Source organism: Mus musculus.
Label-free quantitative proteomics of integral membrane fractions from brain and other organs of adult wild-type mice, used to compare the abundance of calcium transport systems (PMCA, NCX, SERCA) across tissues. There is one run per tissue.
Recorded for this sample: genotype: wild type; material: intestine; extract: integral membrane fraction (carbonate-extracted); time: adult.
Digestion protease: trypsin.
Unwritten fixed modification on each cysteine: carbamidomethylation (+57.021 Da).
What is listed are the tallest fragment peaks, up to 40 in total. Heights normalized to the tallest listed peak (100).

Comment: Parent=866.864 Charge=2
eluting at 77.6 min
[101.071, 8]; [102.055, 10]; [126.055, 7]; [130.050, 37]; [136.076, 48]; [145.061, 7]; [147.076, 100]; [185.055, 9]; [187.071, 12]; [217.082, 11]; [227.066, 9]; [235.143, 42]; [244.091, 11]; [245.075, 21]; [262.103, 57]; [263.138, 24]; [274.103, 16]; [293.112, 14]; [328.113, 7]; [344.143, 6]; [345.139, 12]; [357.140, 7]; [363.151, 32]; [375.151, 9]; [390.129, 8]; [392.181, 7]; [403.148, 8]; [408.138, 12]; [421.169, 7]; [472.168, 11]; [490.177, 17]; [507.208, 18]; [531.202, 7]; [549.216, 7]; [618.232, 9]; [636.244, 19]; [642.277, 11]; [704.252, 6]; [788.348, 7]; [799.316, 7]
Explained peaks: 101.071 immonium Q; 102.055 immonium E; 130.050 y1-NH3; 136.076 immonium Y; 145.061 int SG; 147.076 y1; 187.071 int GE; 217.082 int TD; 235.143 a2; 244.091 y2-H2O; 245.075 y2-NH3; 262.103 y2; 263.138 b2; 274.103 int SGE; 293.112 int YE; 344.143 int VED; 345.139 y3-H2O; 363.151 y3; 375.151 int SGET; 390.129 int EDY-H2O; 392.181 b3; 403.148 int GETD; 408.138 int EDY; 421.169 int YEQ; 507.208 b4; 531.202 y5-H2O; 549.216 y5; 618.232 y6-H2O; 636.244 y6; 788.348 y8-H2O; 799.316 b6
Likeliest peptide: YVEDYEQGLSGETDQ
Match probability: 0.99
Formula: C73H105N17O32 | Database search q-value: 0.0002 | Organism: Mus musculus